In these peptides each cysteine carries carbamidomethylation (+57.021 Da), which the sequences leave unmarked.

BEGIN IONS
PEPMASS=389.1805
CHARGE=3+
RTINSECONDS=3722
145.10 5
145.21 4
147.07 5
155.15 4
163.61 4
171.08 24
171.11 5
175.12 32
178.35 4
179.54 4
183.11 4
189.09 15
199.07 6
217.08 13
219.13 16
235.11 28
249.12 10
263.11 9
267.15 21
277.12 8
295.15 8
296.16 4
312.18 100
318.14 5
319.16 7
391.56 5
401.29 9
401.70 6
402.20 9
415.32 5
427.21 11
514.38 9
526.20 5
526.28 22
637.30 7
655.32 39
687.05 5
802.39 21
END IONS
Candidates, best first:
1. TDFFEVDHR	confident, 99%
Mods: none
Molecular formula: C52H72N14O17
Bond coverage: 7 of 8
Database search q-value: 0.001
Fragment assignments: 175.12 (y1), 189.09 (a2), 199.07 (b2-H2O), 217.08 (b2), 235.11 (internal-DF-CO), 249.12 (internal-FE-CO), 263.11 (internal-DF), 267.15 (internal-FF-CO), 277.12 (internal-FE), 295.15 (internal-FF), 312.18 (y2), 319.16 (y5-H2O(2+)), 401.70 (y6(2+)), 427.21 (y3), 526.28 (y4), 637.30 (y5-H2O), 655.32 (y5), 802.39 (y6)

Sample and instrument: The sample originates from Arabidopsis thaliana. The proteins were cleaved with trypsin.